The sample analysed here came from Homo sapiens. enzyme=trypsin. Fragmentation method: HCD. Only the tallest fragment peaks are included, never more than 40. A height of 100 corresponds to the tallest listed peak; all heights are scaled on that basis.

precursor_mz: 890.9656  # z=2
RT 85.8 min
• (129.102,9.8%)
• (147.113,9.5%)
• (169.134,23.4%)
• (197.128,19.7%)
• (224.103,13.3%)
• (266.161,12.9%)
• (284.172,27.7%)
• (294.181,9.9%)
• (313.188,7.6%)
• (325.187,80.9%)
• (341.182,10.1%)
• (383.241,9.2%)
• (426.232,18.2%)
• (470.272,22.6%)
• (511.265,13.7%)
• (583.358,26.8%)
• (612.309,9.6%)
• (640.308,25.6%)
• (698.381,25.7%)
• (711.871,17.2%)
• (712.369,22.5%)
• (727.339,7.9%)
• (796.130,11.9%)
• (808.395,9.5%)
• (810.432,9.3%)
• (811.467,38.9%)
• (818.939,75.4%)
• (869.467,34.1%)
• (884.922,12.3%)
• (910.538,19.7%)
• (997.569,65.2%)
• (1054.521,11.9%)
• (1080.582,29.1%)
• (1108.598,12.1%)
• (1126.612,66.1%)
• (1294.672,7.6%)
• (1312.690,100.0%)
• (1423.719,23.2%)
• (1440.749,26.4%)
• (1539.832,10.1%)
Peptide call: (carb)-TPVQWESVLDLSVHK [confident, 99%]
Chemical formula: C80H125N21O25 | Calculated monoisotopic mass: 1779.9155 Da | Mass error: +0.6 ppm | Cleavages seen: 13 of 14 | Protein match: PR domain zinc finger protein 2 (PRDM2, Q13029)
Interpreted peaks: y1-18 = 129.102; y1 = 147.113; int. PV-28 = 169.134; int. PV = 197.128; b2-18 = 224.103; y2-18 = 266.161; y2 = 284.172; a3 = 313.188; int. PVQ = 325.187; b3 = 341.182; y3 = 383.241; y4 = 470.272; int. PVQW = 511.265; y5 = 583.358; int. PVQWE = 640.308; y6 = 698.381; y12-18^2 = 711.871; y12-17^2 = 712.369; int. PVQWES = 727.339; y14-17^2 = 810.432; y7 = 811.467; y14^2 = 818.939; y8 = 910.538; y9 = 997.569; y10-18 = 1108.598; y10 = 1126.612; y11-18 = 1294.672; y11 = 1312.690; y12-17 = 1423.719; y12 = 1440.749